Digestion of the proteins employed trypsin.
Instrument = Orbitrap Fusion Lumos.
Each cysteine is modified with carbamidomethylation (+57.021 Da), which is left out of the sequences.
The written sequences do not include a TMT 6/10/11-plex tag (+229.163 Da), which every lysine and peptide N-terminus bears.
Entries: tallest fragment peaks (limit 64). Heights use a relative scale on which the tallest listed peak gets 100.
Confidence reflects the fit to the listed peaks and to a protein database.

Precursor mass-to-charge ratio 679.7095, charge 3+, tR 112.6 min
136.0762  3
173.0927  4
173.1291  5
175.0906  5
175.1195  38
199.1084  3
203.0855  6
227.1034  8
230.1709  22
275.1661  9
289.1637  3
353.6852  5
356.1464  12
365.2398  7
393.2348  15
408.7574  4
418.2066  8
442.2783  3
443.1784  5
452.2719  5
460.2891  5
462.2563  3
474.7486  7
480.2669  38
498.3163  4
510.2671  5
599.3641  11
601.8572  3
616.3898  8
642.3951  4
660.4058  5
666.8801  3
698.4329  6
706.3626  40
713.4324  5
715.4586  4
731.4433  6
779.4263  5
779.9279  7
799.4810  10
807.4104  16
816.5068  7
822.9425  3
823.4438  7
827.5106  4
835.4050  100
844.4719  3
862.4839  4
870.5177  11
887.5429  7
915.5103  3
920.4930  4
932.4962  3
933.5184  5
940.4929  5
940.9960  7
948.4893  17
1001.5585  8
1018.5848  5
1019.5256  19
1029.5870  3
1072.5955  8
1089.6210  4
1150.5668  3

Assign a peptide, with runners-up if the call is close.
{"YSPEEIAMATVTALRR": 0.99}

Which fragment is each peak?
136.0762: imm. Y; 173.0927: internal AT; 175.0906: internal AM-CO; 175.1195: y1+; 199.1084: internal PE-CO; 203.0855: internal AM; 227.1034: internal PE; 230.1709: whole tag; 356.1464: internal PEE; 365.2398: a1+; 393.2348: b1+; 408.7574: y7++; 442.2783: internal TALR; 443.1784: internal SPEE; 452.2719: a2+; 462.2563: b2-H2O+; 480.2669: b2+; 498.3163: y4-NH3+; 599.3641: y5-NH3+; 601.8572: y11++; 616.3898: y5+; 698.4329: y6-NH3+; 706.3626: b4+; 715.4586: y6+; 779.4263: y14++; 779.9279: y14++ 13C; 799.4810: y7-NH3+; 807.4104: a5+; 816.5068: y7+; 822.9425: y15++; 823.4438: y15++ 13C; 835.4050: b5+; 870.5177: y8-NH3+; 887.5429: y8+; 920.4930: a6+; 948.4893: b6+; 1001.5585: y9-NH3+; 1018.5848: y9+; 1019.5256: b7+; 1072.5955: y10-NH3+; 1089.6210: y10+; 1150.5668: b8+

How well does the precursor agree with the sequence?
Theoretical m/z 679.7049; mass error +6.8 ppm.

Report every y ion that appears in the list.
y1, y5, y6, y7, y8, y9, y10, y11, y14 and y15.

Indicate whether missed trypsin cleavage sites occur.
1; cleavage was missed after R15.

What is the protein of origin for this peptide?
Fructose-bisphosphate aldolase C (Aldoc, P05063), residues 244 to 259.